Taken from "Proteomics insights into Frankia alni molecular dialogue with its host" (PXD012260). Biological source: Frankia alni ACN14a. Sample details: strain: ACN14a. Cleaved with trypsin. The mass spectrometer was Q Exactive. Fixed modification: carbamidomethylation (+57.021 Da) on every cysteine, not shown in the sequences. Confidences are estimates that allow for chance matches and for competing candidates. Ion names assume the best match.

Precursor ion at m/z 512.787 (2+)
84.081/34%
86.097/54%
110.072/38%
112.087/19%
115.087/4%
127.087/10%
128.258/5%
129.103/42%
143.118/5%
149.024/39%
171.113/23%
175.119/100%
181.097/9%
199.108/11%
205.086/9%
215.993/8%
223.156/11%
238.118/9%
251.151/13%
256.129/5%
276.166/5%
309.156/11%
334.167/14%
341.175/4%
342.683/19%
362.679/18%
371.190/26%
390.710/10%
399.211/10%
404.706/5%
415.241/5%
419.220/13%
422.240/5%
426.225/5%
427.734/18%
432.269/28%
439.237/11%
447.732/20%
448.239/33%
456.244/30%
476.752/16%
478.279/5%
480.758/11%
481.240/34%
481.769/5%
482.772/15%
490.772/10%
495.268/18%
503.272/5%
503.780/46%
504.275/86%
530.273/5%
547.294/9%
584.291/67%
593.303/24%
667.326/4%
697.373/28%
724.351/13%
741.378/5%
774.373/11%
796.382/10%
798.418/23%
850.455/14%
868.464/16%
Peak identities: immonium L/I (86.097); immonium H (110.072); immonium R-NH3 (112.087); a2 (143.118); b2 (171.113); y1 (175.119); y5-NH3++ (334.167); y5++ (342.683); y6-NH3++ (362.679); y6++ (371.190); y3-NH3 (415.241); y7-NH3++ (419.220); y7++ (427.734); y3 (432.269); y8-NH3++ (447.732); y8++ (456.244); b5 (478.279); precursor-H2O++ (503.780); precursor-NH3++ (504.275); y4-NH3 (530.273); y4 (547.294); b6 (593.303); y5-NH3 (667.326); y6-NH3 (724.351); y6 (741.378); b8 (850.455)
Candidates:
1. LGLGHDTRR | secure
Chemical formula: C42H73N17O13
Monoisotopic mass: 1023.5574 Da
Matched intensity: 53%
Organism: Frankia alni
Observed mass: 1023.559 Da
Probable co-eluting peptide: AGPTLGQHSR/2 at m/z 512.27, with y3 (399.211); y5 (584.291); y6 (697.373); y7 (798.418)